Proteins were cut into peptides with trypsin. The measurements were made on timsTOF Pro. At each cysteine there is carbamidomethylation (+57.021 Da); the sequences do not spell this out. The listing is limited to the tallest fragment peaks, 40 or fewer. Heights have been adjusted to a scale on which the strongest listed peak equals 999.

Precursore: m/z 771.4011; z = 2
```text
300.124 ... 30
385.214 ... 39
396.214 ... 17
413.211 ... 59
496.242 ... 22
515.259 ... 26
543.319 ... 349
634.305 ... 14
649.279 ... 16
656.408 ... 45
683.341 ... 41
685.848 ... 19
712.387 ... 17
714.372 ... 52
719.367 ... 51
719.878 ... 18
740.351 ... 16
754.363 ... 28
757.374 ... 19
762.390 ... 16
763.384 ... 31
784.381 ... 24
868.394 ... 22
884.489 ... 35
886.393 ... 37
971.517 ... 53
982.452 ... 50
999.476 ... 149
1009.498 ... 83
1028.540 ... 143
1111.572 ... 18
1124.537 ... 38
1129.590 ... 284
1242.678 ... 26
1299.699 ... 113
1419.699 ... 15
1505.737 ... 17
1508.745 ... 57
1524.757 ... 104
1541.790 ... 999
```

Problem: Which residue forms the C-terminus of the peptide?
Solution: Arginine (R)

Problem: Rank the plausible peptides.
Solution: NQGITGSNNIPLGTR (confidence 99%)

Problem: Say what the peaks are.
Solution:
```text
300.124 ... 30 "b3"
385.214 ... 39 "a4"
396.214 ... 17 "unassigned"
413.211 ... 59 "b4"
496.242 ... 22 "b5-H2O"
515.259 ... 26 "unassigned"
543.319 ... 349 "y5"
634.305 ... 14 "unassigned"
649.279 ... 16 "unassigned"
656.408 ... 45 "y6"
683.341 ... 41 "unassigned"
685.848 ... 19 "unassigned"
712.387 ... 17 "unassigned"
714.372 ... 52 "y14^2"
719.367 ... 51 "unassigned"
719.878 ... 18 "unassigned"
740.351 ... 16 "unassigned"
754.363 ... 28 "unassigned"
757.374 ... 19 "unassigned"
762.390 ... 16 "precursor-H2O^2"
763.384 ... 31 "unassigned"
784.381 ... 24 "unassigned"
868.394 ... 22 "b9-H2O"
884.489 ... 35 "y8"
886.393 ... 37 "b9"
971.517 ... 53 "y9"
982.452 ... 50 "b10-NH3"
999.476 ... 149 "b10"
1009.498 ... 83 "unassigned"
1028.540 ... 143 "y10"
1111.572 ... 18 "y11-H2O"
1124.537 ... 38 "unassigned"
1129.590 ... 284 "y11"
1242.678 ... 26 "y12"
1299.699 ... 113 "y13"
1419.699 ... 15 "unassigned"
1505.737 ... 17 "unassigned"
1508.745 ... 57 "unassigned"
1524.757 ... 104 "unassigned"
1541.790 ... 999 "precursor"
```

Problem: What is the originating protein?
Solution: Branchpoint-bridging protein (PDIGIT_LOCUS6127, A0A9W4UBC2), residues 5 to 19.